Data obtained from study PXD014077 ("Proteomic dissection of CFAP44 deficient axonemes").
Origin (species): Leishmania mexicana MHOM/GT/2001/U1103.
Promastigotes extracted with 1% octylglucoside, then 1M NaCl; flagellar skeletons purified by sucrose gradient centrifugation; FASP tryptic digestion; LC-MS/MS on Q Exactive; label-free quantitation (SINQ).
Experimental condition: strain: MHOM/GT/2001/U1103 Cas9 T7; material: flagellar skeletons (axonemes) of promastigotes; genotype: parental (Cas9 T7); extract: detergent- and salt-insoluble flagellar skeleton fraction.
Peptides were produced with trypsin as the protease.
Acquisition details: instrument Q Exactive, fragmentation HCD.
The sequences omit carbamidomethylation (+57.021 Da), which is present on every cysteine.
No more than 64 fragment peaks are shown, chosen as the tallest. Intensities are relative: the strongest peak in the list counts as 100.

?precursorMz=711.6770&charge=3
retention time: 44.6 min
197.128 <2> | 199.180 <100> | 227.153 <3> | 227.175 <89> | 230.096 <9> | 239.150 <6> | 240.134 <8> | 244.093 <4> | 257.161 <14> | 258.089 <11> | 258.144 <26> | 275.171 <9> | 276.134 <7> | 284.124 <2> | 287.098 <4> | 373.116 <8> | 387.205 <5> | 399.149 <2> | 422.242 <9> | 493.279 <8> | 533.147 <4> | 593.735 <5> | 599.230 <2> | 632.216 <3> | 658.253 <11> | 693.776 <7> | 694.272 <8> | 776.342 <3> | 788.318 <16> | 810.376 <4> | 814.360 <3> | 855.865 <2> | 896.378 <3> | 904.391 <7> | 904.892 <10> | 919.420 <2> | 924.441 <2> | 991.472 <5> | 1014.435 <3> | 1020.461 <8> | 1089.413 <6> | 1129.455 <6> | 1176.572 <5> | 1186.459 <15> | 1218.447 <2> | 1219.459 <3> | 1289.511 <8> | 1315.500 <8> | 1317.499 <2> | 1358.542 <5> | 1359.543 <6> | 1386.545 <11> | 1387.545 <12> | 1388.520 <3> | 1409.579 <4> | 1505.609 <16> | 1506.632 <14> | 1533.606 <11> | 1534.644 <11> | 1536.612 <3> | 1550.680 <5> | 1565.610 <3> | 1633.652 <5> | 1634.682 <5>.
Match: LLVPCDCVRPGEDEAFQK (very high, 99%)
PTMs: only the fixed ones; Molecular formula: C91H145N25O30S2; Theoretical neutral mass: 2132.0031 Da; Precursor mass error: +2.9 ppm; Share of listed intensity explained: 60%; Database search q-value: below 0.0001; Protein match: CCR4-NOT transcription complex subunit 1 (LMXM_21_0800, E9AV48); Residues: 1648-1665; Organism: Leishmania mexicana; Precursor neutral mass: 2132.009 Da; Order not shown by the fragments: D6-V8, P10-E14, Q17-K18
Ions assigned:
internal VP 197.128
a2 199.180
b2 227.175
internal PC-CO 230.096
y2-H2O 257.161
internal PC 258.089
y2-NH3 258.144
y2 275.171
internal FQ 276.134
internal PGE 284.124
internal PCD 373.116
internal PGED 399.149
y3 422.242
y4 493.279
internal PCDC 533.147
internal PGEDEA 599.230
internal PCDCV 632.216
internal PCDCVR 788.318
y14(2+) 855.865
y15(2+) 904.391
y15(2+)+i 904.892
y9 1020.461
y10 1176.572
y13 1550.680